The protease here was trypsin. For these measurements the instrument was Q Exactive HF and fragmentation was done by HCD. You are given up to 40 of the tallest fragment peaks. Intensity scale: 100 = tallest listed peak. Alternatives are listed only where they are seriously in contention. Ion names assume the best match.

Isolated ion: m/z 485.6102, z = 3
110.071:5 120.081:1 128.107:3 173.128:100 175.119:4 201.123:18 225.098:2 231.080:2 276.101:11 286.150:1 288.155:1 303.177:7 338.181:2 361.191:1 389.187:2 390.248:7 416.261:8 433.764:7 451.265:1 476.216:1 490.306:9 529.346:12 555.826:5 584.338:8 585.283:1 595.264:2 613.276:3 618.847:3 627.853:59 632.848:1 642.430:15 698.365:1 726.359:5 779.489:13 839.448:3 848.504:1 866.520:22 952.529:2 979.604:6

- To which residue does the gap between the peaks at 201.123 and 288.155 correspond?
  The spacing comes out at 87.032. That corresponds to serine (S), residue mass 87.032.

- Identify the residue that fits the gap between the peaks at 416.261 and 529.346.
  The interval measures 113.085 and matches leucine or isoleucine (L/I), residue mass 113.084.

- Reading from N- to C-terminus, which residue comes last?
  Arginine, R.

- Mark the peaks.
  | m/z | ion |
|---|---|
| 173.128 | a2 |
| 627.853 | y12²⁺ |
| 866.520 | y8 |
| 201.123 | b2 |
| 642.430 | y6 |
| 779.489 | y7 |
| 529.346 | y5 |
| 276.101 | internal-SGM |
| 490.306 | y9²⁺ |
| 584.338 | y11²⁺ |
| 416.261 | y4 |
| 390.248 | y7²⁺ |
| 433.764 | y8²⁺ |
| 303.177 | y3 |
| 979.604 | y9 |
| 555.826 | y10²⁺ |
| 110.071 | imm. H |
| 175.119 | y1 |
| 618.847 | y12-H2O²⁺ |
| 389.187 | internal-ISGM |
| 225.098 | internal-SH |
| 338.181 | internal-LSH |
| 451.265 | internal-LSHL |
| 476.216 | b5 |
| 288.155 | b3 |
| 848.504 | y8-H2O |
| 286.150 | y3-NH3 |

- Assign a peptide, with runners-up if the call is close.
  SISGMLSHLLLGAR
ID confidence: 99%

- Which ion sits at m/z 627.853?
  The peak at m/z 627.853 comes from y12²⁺, that is, the last 12 residues (SGMLSHLLLGAR), charge 2+.

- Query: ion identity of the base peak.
  The signal at m/z 173.128 corresponds to a2, namely the first 2 residues (SI), charge 1+, minus CO.

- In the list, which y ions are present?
  y1, y3, y4, y5, y6, y7, y8, y9, y10, y11 and y12.